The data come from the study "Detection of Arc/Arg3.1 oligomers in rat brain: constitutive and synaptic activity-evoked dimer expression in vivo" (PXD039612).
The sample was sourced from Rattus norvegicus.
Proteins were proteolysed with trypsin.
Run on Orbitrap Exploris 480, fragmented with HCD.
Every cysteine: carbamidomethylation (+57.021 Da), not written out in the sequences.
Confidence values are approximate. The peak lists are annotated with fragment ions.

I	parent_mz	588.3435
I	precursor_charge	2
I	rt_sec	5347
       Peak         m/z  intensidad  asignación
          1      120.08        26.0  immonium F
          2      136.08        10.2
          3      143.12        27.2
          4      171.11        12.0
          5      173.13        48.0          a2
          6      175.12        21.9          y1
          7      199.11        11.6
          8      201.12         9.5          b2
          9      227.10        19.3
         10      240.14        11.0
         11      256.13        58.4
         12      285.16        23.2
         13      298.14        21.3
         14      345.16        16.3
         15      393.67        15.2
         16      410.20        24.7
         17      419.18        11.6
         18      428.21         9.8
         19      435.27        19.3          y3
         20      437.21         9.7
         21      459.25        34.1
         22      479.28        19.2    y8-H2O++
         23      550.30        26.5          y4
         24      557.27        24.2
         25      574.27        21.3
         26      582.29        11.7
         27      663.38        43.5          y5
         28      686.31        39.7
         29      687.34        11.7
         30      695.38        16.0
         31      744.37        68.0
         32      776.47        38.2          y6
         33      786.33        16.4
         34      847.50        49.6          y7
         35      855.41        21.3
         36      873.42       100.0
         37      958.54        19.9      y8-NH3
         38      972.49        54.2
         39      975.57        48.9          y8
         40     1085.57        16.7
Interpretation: TVQALIDFIR, probability 0.99
Elemental formula: C54H90N14O15; Precursor neutral mass: 1174.672 Da; Residues whose order the peaks leave open: T1-V2, F8-I9